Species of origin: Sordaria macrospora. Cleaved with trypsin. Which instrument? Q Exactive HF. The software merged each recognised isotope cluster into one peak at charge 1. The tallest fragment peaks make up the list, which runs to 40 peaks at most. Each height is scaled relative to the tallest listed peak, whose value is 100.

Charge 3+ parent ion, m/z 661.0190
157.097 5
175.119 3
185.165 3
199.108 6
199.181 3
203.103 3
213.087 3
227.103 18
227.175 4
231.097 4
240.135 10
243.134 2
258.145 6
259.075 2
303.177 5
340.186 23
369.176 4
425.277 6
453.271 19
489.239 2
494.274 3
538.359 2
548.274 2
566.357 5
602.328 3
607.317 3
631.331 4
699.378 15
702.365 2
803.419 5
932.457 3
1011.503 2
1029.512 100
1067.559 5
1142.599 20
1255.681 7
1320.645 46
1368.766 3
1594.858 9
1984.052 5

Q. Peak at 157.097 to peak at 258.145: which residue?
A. Subtraction gives 101.048, which matches the residue mass of threonine (T) (101.048).

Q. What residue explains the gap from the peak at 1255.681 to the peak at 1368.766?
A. The interval measures 113.085 and matches leucine or isoleucine (L/I), residue mass 113.084.

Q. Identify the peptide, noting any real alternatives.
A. GVTEPEIIIPETAHTAFR [almost certain, 99%]

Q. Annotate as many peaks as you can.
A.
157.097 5 b_2
175.119 3 y_1
185.165 3 ?
199.108 6 int. EP-CO
199.181 3 int. II-CO
203.103 3 int. TE-CO
213.087 3 int. TE-H2O
227.103 18 int. EP
227.175 4 int. II
231.097 4 int. TE
240.135 10 b_3-H2O
243.134 2 int. EI
258.145 6 b_3
259.075 2 ?
303.177 5 ?
340.186 23 int. PEI
369.176 4 b_4-H2O
425.277 6 ?
453.271 19 int. PEII
489.239 2 ?
494.274 3 y_4
538.359 2 ?
548.274 2 ?
566.357 5 int. PEIII
602.328 3 ?
607.317 3 ?
631.331 4 y_5
699.378 15 ?
702.365 2 y_6
803.419 5 y_7
932.457 3 y_8
1011.503 2 y_9-H2O
1029.512 100 y_9
1067.559 5 ?
1142.599 20 y_10
1255.681 7 y_11
1320.645 46 ?
1368.766 3 y_12
1594.858 9 y_14
1984.052 5 ?

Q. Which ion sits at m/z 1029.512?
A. The ion y_9 accounts for m/z 1029.512: the last 9 residues (PETAHTAFR), charge 1+.

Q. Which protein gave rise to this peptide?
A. sphinganine-1-phosphate aldolase (SMACR_06752, A0A8S8ZTF6), residues 232 to 249.

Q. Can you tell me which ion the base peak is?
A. m/z 1029.512 is labelled y_9, which refers to the last 9 residues (PETAHTAFR), charge 1+.